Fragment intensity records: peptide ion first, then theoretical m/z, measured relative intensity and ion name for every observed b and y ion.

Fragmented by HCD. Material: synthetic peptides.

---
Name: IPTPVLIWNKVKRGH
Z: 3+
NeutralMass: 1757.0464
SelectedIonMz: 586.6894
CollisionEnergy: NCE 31
peaks:
  1137.664: 2  # y9
  1024.580: 6  # y8
  838.501: 2  # y7
  822.988: 32  # y14²⁺
  774.462: 32  # y13²⁺
  723.938: 100  # y12²⁺
  675.412: 9  # y11²⁺
  625.878: 19  # y10²⁺
  621.397: 2  # b6
  596.363: 4  # y5
  569.336: 7  # y9²⁺
  512.794: 5  # y8²⁺
  497.294: 6  # y4
  419.754: 2  # y7²⁺
  369.199: 3  # y3
  312.192: 6  # b3
  213.098: 1  # y2
  211.144: 10  # b2
  156.077: 68  # y1

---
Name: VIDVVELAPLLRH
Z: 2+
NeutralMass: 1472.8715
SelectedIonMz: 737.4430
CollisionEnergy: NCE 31
peaks:
  1374.810: 1  # y12
  1318.809: 3  # b12
  1261.726: 25  # y11
  1146.699: 7  # y10
  1047.631: 52  # y9
  948.562: 66  # y8
  839.487: 3  # b8
  819.520: 42  # y7
  768.450: 4  # b7
  706.436: 64  # y6
  687.909: 3  # y12²⁺
  655.366: 15  # b6
  635.399: 85  # y5
  631.367: 6  # y11²⁺
  573.853: 3  # y10²⁺
  538.346: 1  # y4
  526.324: 11  # b5
  524.319: 5  # y9²⁺
  474.785: 1  # y8²⁺
  427.255: 46  # b4
  425.262: 3  # y3
  410.264: 1  # y7²⁺
  353.722: 1  # y6²⁺
  328.187: 100  # b3
  312.178: 8  # y2
  213.160: 21  # b2
  156.077: 9  # y1

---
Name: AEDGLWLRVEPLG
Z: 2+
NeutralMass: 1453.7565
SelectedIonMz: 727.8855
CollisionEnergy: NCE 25
peaks:
  1266.648: 1  # b11
  1254.684: 19  # y11
  1169.595: 97  # b10
  1139.657: 9  # y10
  1082.636: 6  # y9
  1040.552: 12  # b9
  969.552: 63  # y8
  941.484: 8  # b8
  785.383: 5  # b7
  783.472: 30  # y7
  692.367: 1  # y12²⁺
  690.370: 8  # b12²⁺
  672.299: 9  # b6
  670.388: 18  # y6
  633.828: 23  # b11²⁺
  627.846: 1  # y11²⁺
  585.301: 11  # b10²⁺
  520.780: 2  # b9²⁺
  514.287: 1  # y5
  486.219: 14  # b5
  471.246: 3  # b8²⁺
  415.219: 4  # y4
  373.135: 8  # b4
  316.114: 8  # b3
  286.176: 100  # y3
  201.087: 21  # b2
  189.123: 8  # y2

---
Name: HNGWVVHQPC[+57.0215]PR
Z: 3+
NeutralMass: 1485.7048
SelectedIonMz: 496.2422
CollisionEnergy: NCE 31
peaks:
  992.509: 5  # y8
  958.464: 1  # b8
  893.441: 14  # y7
  830.406: 7  # b7
  794.373: 36  # y6
  693.347: 36  # b6
  675.330: 12  # y11²⁺
  657.314: 35  # y5
  618.309: 9  # y10²⁺
  608.277: 7  # b10²⁺
  594.278: 31  # b5
  589.798: 2  # y9²⁺
  529.255: 100  # y4
  495.210: 16  # b4
  479.736: 14  # b8²⁺
  447.224: 5  # y7²⁺
  432.202: 4  # y3
  415.706: 16  # b7²⁺
  397.690: 19  # y6²⁺
  309.131: 2  # b3
  272.172: 15  # y2
  265.131: 2  # y4²⁺
  252.109: 19  # b2
  248.109: 2  # b4²⁺
  175.119: 16  # y1

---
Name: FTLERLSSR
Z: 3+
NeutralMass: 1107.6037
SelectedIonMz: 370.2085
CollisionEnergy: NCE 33
peaks:
  760.435: 1  # b6
  481.275: 100  # y8²⁺
  462.267: 16  # y4
  430.751: 70  # y7²⁺
  374.209: 13  # y6²⁺
  349.183: 10  # y3
  309.688: 13  # y5²⁺
  262.151: 2  # y2
  249.123: 3  # b2
  175.119: 14  # y1